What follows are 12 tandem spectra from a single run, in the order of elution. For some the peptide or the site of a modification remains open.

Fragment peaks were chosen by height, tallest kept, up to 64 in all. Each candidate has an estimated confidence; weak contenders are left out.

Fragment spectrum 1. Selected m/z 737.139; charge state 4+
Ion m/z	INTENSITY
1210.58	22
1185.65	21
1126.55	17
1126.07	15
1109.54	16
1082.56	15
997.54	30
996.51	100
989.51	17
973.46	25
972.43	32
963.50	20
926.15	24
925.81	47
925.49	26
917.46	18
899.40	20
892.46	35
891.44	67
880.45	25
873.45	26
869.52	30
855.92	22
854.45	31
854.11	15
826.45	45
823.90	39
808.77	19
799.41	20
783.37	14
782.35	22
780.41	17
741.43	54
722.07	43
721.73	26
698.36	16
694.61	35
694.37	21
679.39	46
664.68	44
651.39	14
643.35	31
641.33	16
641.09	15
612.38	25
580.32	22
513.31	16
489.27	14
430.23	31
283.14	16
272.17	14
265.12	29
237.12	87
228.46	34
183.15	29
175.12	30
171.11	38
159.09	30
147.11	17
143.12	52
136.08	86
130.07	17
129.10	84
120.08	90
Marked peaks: 175.12 y1, 272.17 y2, 513.31 y4, 612.38 y5, 741.43 y6, 869.52 y7, 1185.65 y10, 721.73 y19³⁺, 892.46 y23³⁺, 925.49 y24³⁺, 171.11 b2, 782.35 b7, 823.90 b15²⁺, 880.45 b16²⁺, 854.11 b23³⁺, 143.12 a2, 430.23 internal LSTQ, 722.07 y19³⁺ M+1
Peptide call: AVVDHMEPRVPASQELSTQKEVQLPR as its M+1 isotope (fairly high, 90%)
Cleavages seen: 12 of 25

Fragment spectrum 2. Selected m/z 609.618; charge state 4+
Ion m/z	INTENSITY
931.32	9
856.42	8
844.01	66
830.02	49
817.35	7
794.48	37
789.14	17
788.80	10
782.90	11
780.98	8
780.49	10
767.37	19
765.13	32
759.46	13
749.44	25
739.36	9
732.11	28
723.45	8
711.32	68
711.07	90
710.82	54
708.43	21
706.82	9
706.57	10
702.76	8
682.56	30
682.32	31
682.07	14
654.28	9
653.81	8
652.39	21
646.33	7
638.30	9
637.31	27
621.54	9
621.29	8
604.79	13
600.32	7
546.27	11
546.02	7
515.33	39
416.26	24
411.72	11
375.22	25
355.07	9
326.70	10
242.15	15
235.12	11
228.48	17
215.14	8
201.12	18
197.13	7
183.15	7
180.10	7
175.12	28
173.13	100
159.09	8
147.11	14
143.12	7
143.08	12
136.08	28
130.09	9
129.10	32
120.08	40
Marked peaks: 175.12 y1, 416.26 y3, 515.33 y4, 652.39 y5, 326.70 y5²⁺, 749.44 y6, 375.22 y6²⁺, 708.43 y18³⁺, 732.11 y19³⁺, 765.13 y20³⁺, 143.08 b2, 242.15 b3, 794.48 b15²⁺, 844.01 b16²⁺, 120.08 imm(F)
Peptide call: AAVAPQRAPILR[Dimethyl]PAFVPHVLQR (very low, 20%) or AAVAPQR[Dimethyl]APILRPAFVPHVLQR (very low, 20%)

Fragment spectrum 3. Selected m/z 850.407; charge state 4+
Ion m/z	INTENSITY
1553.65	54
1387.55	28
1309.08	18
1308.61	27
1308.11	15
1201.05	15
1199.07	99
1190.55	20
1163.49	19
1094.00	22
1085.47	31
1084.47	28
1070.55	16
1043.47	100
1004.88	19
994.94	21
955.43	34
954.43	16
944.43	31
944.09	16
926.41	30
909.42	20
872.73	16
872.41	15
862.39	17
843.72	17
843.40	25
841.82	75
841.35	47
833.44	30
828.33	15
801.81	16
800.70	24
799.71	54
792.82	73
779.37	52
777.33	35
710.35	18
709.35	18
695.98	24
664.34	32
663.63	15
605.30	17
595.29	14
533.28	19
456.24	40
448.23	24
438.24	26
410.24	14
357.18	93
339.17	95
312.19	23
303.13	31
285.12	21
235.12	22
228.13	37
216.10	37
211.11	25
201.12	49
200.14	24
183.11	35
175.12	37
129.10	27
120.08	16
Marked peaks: 1387.55 y12, 1553.65 y14, 777.33 y14²⁺, 862.39 y16²⁺, 926.41 y17²⁺, 994.94 y18²⁺, 663.63 y18³⁺, 1043.47 y19²⁺, 695.98 y19³⁺, 1094.00 y20²⁺, 1199.07 y22²⁺, 799.71 y22³⁺, 843.40 y23³⁺, 1308.11 y24²⁺, 872.41 y24³⁺, 944.09 y26³⁺, 357.18 b3, 456.24 b4, 129.10 y1-H2O, 1085.47 y20-NH3²⁺, 1190.55 y22-NH3²⁺, 211.11 b2-H2O, 339.17 b3-H2O, 438.24 b4-H2O, 201.12 a2, 200.14 internal VQ-CO, 216.10 internal SQ, 228.13 internal VQ, 235.12 internal PH, 285.12 internal SQS-H2O, 303.13 internal SQS, 312.19 internal PLT, 533.28 internal PHQAV, 944.43 y26³⁺ M+1, 1308.61 y24²⁺ M+1
Peptide call: EVQVLSQSMPLTPHQAVPS[Dehydrated]GERPYM[Oxidation]CVECGK (very low, 15%) or EVQVLSQSMPLTPHQAVPSGE[Dehydrated]RPYM[Oxidation]CVECGK (very low, 10%) or EVQVLSQSMPLTPHQAVPSGERPYM[Oxidation]CVE[Dehydrated]CGK (very low, 10%)

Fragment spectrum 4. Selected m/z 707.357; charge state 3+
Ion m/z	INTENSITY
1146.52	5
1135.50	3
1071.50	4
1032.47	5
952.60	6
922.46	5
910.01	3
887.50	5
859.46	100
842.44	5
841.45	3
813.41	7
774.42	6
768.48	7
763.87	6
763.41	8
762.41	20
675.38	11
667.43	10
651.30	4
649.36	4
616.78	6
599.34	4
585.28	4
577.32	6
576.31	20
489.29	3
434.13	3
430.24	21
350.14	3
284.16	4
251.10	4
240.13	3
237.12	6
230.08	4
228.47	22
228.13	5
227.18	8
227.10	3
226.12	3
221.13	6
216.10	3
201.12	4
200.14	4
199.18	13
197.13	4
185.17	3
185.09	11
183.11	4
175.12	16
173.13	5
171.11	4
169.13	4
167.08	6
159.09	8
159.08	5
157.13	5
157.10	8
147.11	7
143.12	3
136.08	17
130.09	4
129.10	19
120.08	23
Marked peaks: 175.12 y1, 489.29 y4, 576.31 y5, 675.38 y6, 762.41 y7, 859.46 y8, 430.24 y8²⁺, 227.18 b2, 599.34 b6, 1032.47 b10, 1146.52 b11, 841.45 y8-H2O, 842.44 y8-NH3, 199.18 a2, 129.10 internal GV-CO, 157.10 internal GV, 167.08 internal PS-H2O, 173.13 internal LS-CO, 183.11 internal LS-H2O, 185.09 internal PS, 200.14 internal NI-CO, 201.12 internal LS, 216.10 internal TN, 228.13 internal NI, 230.08 internal ND, 284.16 internal PSV, 434.13 internal CTND
Peptide call: LLSEGVCTNDNIPSVSSINR as its M+2 isotope (high, 99%)
Cleavages seen: 10 of 19

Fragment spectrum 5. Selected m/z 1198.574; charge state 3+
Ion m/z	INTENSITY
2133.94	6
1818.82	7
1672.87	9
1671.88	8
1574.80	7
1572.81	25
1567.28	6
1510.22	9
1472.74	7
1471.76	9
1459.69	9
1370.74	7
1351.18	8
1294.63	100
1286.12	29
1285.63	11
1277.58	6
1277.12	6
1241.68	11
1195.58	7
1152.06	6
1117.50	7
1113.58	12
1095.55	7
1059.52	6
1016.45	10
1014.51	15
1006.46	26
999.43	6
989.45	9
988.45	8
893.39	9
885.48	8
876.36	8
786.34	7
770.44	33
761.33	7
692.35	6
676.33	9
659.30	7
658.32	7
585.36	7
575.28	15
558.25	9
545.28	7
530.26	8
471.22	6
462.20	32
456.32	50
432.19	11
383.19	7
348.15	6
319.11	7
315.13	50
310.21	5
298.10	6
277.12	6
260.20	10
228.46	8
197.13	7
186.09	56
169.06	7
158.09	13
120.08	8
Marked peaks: 260.20 y2, 456.32 y4, 585.36 y5, 770.44 y7, 885.48 y8, 1014.51 y9, 1113.58 y10, 1241.68 y11, 1471.76 y13, 1572.81 y14, 1671.88 y15, 1059.52 y19²⁺, 1152.06 y21²⁺, 1195.58 y22²⁺, 1294.63 y24²⁺, 1351.18 y25²⁺, 1459.69 y27²⁺, 1510.22 y28²⁺, 186.09 b2, 315.13 b3, 462.20 b4, 575.28 b5, 676.33 b6, 893.39 b8, 1006.46 b9, 1285.63 y24-H2O²⁺, 1286.12 y24-NH3²⁺, 169.06 b2-NH3, 298.10 b3-NH3, 558.25 b5-NH3, 658.32 b6-H2O, 659.30 b6-NH3, 761.33 b7-H2O, 876.36 b8-NH3, 988.45 b9-H2O, 989.45 b9-NH3, 158.09 a2, 197.13 internal PV, 277.12 internal EF, 310.21 internal PVI, 319.11 internal TCN, 348.15 internal AEF, 432.19 internal LTCN, 471.22 internal PTSNA, 120.08 imm(F)
Peptide call: NAEFLTCNIPTSNASNNMVTTEKVEN[Deamidated]GQEPVIK (high, 99%)
Cleavages seen: 21 of 32

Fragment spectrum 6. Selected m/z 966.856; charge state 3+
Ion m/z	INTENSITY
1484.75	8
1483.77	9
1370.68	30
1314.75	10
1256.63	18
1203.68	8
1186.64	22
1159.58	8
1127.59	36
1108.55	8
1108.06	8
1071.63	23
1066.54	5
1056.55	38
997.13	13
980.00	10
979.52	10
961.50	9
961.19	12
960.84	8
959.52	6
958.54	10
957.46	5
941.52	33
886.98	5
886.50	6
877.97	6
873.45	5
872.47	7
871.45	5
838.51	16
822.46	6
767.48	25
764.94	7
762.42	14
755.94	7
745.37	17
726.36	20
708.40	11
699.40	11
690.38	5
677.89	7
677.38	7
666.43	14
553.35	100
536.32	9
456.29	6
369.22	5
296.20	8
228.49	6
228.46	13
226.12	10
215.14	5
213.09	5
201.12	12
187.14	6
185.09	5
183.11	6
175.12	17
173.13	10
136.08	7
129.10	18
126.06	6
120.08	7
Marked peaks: no assignments
Peptide call: none found

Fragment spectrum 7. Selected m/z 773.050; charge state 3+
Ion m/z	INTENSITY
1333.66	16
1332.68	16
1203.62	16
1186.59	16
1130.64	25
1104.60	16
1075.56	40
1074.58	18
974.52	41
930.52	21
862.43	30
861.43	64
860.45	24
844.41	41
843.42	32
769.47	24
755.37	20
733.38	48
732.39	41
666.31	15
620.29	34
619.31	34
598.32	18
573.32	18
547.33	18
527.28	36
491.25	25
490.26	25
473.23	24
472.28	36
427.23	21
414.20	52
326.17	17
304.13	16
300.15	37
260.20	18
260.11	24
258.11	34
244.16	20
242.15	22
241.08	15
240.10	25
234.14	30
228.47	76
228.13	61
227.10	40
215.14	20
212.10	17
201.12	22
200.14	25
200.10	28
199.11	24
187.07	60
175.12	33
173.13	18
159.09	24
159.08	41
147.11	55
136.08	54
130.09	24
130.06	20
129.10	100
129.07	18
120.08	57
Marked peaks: 147.11 y1, 234.14 y2, 490.26 y4, 619.31 y5, 732.39 y6, 861.43 y7, 974.52 y8, 1075.56 y9, 1203.62 y10, 1332.68 y11, 187.07 b2, 300.15 b3, 414.20 b4, 527.28 b5, 598.32 b6, 129.10 y1-H2O, 130.09 y1-NH3, 473.23 y4-NH3, 843.42 y7-H2O, 844.41 y7-NH3, 1186.59 y10-NH3, 159.08 a2
Peptide call: DALNLAQMQEQTLQ[Deamidated]LEQQSK (medium, 65%) or DALNLAQMQEQTLQLEQQ[Deamidated]SK (very low, 20%) or DALNLAQMQEQTLQLEQ[Deamidated]QSK (very low, 15%)

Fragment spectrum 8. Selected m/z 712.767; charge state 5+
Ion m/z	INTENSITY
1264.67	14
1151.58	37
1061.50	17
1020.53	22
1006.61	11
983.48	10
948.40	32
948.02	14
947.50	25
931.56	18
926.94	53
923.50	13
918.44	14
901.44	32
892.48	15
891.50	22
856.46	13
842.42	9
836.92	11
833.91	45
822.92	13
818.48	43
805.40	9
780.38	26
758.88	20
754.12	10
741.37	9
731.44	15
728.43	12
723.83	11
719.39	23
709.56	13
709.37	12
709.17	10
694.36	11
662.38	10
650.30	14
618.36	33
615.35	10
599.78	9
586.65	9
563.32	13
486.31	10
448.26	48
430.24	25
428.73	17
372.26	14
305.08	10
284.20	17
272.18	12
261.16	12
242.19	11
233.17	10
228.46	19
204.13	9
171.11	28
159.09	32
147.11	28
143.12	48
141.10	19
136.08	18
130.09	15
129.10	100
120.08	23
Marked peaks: 147.11 y1, 662.38 y6, 719.39 y7, 856.46 y8, 428.73 y8²⁺, 694.36 y13²⁺, 758.88 y14²⁺, 822.92 y15²⁺, 586.65 y16³⁺, 948.40 b8, 1061.50 b9, 599.78 b10²⁺, 650.30 b11²⁺, 723.83 b12²⁺, 780.38 b13²⁺, 836.92 b14²⁺, 901.44 b15²⁺, 129.10 y1-H2O, 130.09 y1-NH3, 242.19 y2-H2O, 709.17 parent-NH3⁵⁺, 120.08 imm(F), 709.37 parent-NH3⁵⁺ M+1
Peptide call: MLRTESDDLHTFLLEIKETTESLHGDISSLK as its M+1 isotope (high, 99%)
Cleavages seen: 15 of 30

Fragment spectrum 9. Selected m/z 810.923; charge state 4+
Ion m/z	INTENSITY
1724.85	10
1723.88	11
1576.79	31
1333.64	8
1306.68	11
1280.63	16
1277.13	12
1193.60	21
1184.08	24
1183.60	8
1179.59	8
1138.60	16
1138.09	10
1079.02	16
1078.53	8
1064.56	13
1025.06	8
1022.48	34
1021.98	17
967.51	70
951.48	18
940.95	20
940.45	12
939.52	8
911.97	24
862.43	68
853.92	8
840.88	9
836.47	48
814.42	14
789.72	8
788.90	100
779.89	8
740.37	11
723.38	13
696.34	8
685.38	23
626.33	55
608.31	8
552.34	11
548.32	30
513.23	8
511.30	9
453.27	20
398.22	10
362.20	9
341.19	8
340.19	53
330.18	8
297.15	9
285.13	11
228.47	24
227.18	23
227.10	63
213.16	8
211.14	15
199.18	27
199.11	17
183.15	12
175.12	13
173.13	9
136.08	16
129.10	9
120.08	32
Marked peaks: no assignments
Peptide call: unknown

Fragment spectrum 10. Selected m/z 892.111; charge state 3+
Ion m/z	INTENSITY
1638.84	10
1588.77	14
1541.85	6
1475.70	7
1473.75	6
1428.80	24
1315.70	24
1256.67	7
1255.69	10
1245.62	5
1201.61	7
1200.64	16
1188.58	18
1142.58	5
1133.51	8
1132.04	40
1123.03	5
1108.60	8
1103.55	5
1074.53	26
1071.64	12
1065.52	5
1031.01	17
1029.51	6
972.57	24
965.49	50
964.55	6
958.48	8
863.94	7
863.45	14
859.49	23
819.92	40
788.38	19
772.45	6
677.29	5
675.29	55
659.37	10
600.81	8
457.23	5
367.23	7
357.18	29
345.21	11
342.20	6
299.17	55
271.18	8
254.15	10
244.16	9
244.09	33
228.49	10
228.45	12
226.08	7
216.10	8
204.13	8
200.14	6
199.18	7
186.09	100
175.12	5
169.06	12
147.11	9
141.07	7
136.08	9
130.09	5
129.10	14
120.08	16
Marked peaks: 147.11 y1, 204.13 y2, 1142.58 y12, 1638.84 y17, 819.92 y17²⁺, 863.45 y18²⁺, 965.49 y20²⁺, 1031.01 y21²⁺, 1074.53 y22²⁺, 1132.04 y23²⁺, 1188.58 y24²⁺, 186.09 b2, 299.17 b3, 129.10 y1-H2O, 130.09 y1-NH3, 1065.52 y22-H2O²⁺, 1123.03 y23-H2O²⁺, 169.06 b2-NH3, 271.18 a3, 342.20 internal LLD, 120.08 imm(F)
Peptide call: ANLLDSMFGSP[Oxidation]GGLRE[Dehydrated]AGILPCGLCGK (very low, 35%) or ANLLDSMFGSPGGLRE[Dehydrated]AGILP[Oxidation]CGLCGK (very low, 5%)

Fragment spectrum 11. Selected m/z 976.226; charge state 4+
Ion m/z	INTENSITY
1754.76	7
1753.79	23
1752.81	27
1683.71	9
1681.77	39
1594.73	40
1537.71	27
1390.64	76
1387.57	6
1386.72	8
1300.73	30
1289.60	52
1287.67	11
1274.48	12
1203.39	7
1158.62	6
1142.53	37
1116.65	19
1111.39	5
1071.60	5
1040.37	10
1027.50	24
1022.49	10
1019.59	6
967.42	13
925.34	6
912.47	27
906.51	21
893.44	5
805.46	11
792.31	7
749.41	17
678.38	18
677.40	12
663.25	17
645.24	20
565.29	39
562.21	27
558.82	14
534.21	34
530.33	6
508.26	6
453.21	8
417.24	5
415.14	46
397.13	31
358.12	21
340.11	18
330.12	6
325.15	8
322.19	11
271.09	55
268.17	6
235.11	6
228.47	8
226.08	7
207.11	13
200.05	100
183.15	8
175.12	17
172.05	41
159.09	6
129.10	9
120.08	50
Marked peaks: no assignments
Peptide call: unknown

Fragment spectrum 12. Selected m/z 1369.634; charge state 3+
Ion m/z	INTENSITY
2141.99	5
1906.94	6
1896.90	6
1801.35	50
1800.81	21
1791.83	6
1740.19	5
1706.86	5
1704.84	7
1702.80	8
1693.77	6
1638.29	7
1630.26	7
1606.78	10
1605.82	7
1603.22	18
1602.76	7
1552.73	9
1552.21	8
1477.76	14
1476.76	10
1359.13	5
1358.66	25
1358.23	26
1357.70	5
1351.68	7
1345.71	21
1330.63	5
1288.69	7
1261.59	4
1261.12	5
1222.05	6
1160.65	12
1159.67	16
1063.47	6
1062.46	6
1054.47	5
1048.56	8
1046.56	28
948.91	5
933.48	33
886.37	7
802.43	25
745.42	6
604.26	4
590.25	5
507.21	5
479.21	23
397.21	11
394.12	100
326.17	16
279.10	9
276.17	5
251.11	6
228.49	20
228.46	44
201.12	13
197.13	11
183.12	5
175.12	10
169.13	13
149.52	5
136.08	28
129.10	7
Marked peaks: 175.12 y1, 276.17 y2, 745.42 y6, 802.43 y7, 933.48 y8, 1046.56 y9, 1159.67 y10, 1288.69 y11, 1345.71 y12, 1476.76 y13, 1605.82 y14, 1704.84 y15, 1906.94 y17, 279.10 b2, 394.12 b3, 507.21 b4, 604.26 b5, 1693.77 y31-NH3²⁺, 1791.83 y33-NH3²⁺, 251.11 a2, 479.21 a4, 169.13 internal PV-CO, 197.13 internal PV, 326.17 internal DIP, 397.21 internal PVEA, 136.08 imm(Y), 1477.76 y13 M+1
Peptide call: YDDIPVEATGNNCPPHIESFSDVEMGEIIMGNIELTR as its M+1 isotope (very low, 30%) or YDDIPVEATGNN[Deamidated]CPPHIESFSDVEMGEIIMGNIELTR (very low, 25%) or YDDIPVEATGN[Deamidated]NCPPHIESFSDVEMGEIIMGNIELTR (very low, 20%)

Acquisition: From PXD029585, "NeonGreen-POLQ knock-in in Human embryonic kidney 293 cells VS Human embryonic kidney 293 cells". Biological source: Homo sapiens. Sample conditions: strain: HEK-293T; material: nuclear extract; extract: mNeonGreen-Trap immunoprecipitation. The digest was prepared with trypsin. Mass spectrometer Orbitrap Exploris 480, fragmentation HCD.